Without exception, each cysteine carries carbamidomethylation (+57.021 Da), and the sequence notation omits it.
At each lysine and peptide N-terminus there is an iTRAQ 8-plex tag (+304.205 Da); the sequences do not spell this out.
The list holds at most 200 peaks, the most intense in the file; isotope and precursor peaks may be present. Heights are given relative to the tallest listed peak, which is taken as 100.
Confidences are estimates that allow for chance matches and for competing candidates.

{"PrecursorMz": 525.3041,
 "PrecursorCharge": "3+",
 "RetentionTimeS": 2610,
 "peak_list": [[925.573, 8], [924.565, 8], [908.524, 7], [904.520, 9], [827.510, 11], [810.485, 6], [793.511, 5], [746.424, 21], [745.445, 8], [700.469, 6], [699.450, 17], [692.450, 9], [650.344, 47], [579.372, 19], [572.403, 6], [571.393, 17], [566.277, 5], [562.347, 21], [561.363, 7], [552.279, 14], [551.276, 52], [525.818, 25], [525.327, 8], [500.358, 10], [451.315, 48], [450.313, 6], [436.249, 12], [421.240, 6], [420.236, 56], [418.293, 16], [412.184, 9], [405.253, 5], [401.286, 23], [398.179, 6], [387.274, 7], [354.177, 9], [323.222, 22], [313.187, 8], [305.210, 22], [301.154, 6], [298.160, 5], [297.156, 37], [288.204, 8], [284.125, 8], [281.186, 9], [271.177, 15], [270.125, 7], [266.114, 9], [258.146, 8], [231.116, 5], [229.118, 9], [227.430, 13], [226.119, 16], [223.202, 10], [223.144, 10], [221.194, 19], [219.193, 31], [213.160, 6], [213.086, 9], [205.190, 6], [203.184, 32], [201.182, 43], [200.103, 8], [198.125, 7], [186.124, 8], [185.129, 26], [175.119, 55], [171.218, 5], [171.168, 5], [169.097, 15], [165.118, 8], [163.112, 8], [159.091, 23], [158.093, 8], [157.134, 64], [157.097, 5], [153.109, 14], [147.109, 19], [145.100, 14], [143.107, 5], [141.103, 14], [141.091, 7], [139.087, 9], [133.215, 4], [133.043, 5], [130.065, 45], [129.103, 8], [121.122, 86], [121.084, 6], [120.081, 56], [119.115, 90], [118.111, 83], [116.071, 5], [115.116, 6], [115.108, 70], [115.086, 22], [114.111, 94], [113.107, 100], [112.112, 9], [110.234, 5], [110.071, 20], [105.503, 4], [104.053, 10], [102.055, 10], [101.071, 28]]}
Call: N[Deamidated]MVPQQALVIR (very high)
Modifications: deamidation on N1
Monoisotopic mass: 1572.8965 Da
Bond coverage: 10 of 10
Annotated peaks:
  101.071 imm(Q)
  104.053 imm(M)
  113.107 tag reporter
  114.111 tag reporter
  115.108 tag reporter
  115.116 tag reporter
  118.111 tag reporter
  119.115 tag reporter
  121.122 tag reporter
  158.093 y1-NH3
  175.119 y1
  271.177 y2-NH3
  288.204 y2
  305.210 intact tag
  313.187 internal QAL
  354.177 internal PQQ
  387.274 y3
  420.236 b1
  421.240 b1 M+1
  500.358 y4
  551.276 b2
  552.279 b2 M+1
  571.393 y5
  650.344 b3
  699.450 y6
  810.485 y7-NH3
  827.510 y7
  924.565 y8
  925.573 y8 M+1

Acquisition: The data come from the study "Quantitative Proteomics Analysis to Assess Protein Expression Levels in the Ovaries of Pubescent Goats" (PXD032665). Organism of origin: Capra hircus. Protease for the digest: trypsin. Instrument = Q Exactive HF.